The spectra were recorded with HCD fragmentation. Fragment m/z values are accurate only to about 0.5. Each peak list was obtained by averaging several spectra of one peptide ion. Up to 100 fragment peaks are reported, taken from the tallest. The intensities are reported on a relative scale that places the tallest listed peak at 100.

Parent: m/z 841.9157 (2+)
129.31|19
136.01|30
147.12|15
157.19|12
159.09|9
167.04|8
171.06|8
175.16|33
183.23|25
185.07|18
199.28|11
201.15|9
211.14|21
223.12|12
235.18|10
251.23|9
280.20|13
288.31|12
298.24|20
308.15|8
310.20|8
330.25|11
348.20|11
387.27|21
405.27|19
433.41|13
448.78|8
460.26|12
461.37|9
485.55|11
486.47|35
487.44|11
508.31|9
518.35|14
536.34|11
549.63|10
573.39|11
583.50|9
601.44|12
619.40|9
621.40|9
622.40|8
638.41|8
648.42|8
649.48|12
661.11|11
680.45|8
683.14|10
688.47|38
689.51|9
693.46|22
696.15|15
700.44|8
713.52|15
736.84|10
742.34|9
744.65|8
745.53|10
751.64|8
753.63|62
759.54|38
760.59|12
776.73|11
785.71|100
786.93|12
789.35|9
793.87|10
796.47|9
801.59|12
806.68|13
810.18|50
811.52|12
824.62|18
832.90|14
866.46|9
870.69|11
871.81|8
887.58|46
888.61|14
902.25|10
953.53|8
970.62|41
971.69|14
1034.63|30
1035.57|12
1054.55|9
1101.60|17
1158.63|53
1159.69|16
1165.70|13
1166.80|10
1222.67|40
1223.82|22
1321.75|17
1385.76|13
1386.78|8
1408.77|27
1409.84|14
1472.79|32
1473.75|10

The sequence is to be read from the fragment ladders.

Given a precursor m/z of 841.9157 and a charge of 2+, the neutral mass equals 1681.817 Da.

With water plus a proton (19.018) as the starting point, the y ladder from the C-terminus reads:
y1 175.16: +156.14 = R
y2 288.31: +113.15 = L/I
y3 387.27: +98.96 = V
y4 486.47: +99.20 = V
y5 601.44: +114.97 = D
y6 688.47: +87.03 = S
y7 759.54: +71.07 = A
y8 887.58: +128.04 = K/Q
y9 1034.63: +147.05 = a mass that would fit F, or M(+15.99)
y10 1165.70: +131.07 = M
y11 1222.67: +56.97 = G
y12 1385.76: +163.09 = Y
y13 1472.79: +87.03 = S
Final y -> MH+: 210.03 = perhaps L/I + P (order unknown)

b ions read from the N-terminal end; the starting point is a proton (1.007):
b2 211.14: +210.13 = perhaps L/I + P (order unknown)
b3 298.24: +87.10 = S
b5 518.35: +220.11 = perhaps G + Y (order unknown)
b6 649.48: +131.13 = M
b7 796.47: +146.99 = a mass that would fit F, or M(+15.99)

That gives {210.13}SYGM{146.99}(K/Q)ASDVVLR; these steps do not settle the rest. L is written for L/I.

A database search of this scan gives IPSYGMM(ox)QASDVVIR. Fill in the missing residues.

- IP: calculated 210.137, observed 210.13
- M(ox): calculated 147.035, observed 146.99
Peptide mass: 1681.817 Da (calculated).

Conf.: 0.98
What each peak is: Y immonium = 136.01; y_1-H2O = 157.19; y_1 = 175.16; a_2 = 183.23; b_2 = 211.14; b_3-H2O = 280.20; y_2 = 288.31; b_3 = 298.24; y_3 = 387.27; a_4 = 433.41; y_4 = 486.47; y_4 isotope = 487.44; b_5 = 518.35; y_10^2+ or y_5-H2O = 583.50; y_5 = 601.44; a_6 = 621.40; b_6 = 649.48; y_6 = 688.47; y_6 isotope = 689.51; y_12^2+ = 693.46; y_7 = 759.54; y_7 isotope = 760.59; y_14^2+ = 785.71; b_7 = 796.47; precursor-H2O^2+ = 832.90; y_8 = 887.58; y_8 isotope = 888.61; y_9 = 1034.63; y_9 isotope = 1035.57; a_10 = 1054.55; y_10 = 1165.70; y_10 isotope = 1166.80; y_11 = 1222.67; y_11 isotope = 1223.82; y_12 = 1385.76; y_12 isotope = 1386.78; y_13 = 1472.79; y_13 isotope = 1473.75